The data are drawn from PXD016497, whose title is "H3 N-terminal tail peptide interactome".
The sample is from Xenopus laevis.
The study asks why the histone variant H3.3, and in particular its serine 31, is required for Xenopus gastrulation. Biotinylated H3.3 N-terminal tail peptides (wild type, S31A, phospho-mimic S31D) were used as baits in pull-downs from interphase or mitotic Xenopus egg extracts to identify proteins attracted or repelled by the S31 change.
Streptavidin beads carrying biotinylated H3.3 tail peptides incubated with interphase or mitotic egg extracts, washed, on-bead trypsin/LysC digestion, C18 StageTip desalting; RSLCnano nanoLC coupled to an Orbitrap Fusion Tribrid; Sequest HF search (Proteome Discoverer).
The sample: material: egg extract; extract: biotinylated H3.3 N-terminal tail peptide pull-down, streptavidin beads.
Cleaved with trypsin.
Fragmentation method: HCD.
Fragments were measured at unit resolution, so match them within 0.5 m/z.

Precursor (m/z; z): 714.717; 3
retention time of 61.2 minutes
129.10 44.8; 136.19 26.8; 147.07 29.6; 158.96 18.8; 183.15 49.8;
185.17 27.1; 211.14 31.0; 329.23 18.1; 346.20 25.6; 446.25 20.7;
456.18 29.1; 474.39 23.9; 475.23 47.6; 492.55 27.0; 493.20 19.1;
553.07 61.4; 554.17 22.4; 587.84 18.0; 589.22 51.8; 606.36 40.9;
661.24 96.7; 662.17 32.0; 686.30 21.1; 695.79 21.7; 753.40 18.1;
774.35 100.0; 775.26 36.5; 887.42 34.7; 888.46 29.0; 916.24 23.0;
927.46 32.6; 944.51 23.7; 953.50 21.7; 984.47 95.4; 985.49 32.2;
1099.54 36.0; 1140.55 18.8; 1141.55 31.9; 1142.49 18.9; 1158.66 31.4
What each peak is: 147.07 y1 +K, 346.20 y3 +QA, 475.23 y4 +E, 661.24 y5 +W, 774.35 y6 +I, 984.47 y8 +PI, 493.20 y8 2+, 1099.54 y9 +D, 606.36 b5, 944.51 b9, 1158.66 b11 +VD, 129.10 y1-H2O, 329.23 y3-NH3, 686.30 b6-NH3, 1140.55 b11-H2O, 887.42 y7 or b8, 158.96 W immonium, 662.17 y5 13C, 775.26 y6 13C, 985.49 y8 13C
Top candidate: QLIHNPPSGVDPIIWEQAK
ID confidence: secure, 99%
Other possibilities: nothing close
Modifications: none | Monoisotopic mass: 2141.1269 Da | Explained intensity: 58% | Backbone bonds with an ion: 9 of 18 | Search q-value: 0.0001 | Taxon: Xenopus laevis